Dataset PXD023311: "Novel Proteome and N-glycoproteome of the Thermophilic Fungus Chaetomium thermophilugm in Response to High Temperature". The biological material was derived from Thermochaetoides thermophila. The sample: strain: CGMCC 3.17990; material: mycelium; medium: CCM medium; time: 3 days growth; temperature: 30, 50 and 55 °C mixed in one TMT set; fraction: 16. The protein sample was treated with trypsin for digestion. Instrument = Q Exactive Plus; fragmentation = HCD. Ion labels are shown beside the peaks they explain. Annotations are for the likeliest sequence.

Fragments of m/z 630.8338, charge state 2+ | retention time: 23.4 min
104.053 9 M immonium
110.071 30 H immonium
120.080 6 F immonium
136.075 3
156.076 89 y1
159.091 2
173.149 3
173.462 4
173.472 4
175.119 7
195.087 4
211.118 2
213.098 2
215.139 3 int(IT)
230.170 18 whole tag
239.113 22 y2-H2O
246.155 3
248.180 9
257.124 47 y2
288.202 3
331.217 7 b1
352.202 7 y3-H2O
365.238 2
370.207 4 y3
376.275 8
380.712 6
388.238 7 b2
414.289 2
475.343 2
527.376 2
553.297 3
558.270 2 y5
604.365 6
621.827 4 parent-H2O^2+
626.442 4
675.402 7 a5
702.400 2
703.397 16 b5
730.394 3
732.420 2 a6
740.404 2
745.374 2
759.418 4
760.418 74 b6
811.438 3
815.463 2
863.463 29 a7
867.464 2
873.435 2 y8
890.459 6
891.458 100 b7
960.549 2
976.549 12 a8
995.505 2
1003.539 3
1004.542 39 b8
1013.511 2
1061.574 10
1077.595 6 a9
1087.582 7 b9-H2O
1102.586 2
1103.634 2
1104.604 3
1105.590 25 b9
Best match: [+229.1629]-TGPFAGMITH
P(correct): 0.99
Chemical formula: C54[13C]4H90N13[15N]O15S; Precursor error: -0.4 ppm; Share of listed intensity explained: 82%; Cleavages seen: 7 of 9; Source protein: Tyrosinase copper-binding domain-containing protein (CTHT_0018720, G0S2W4); Residues: 209-218; Specificity: one end was not made by the enzyme; Order taken from the database: P3-A5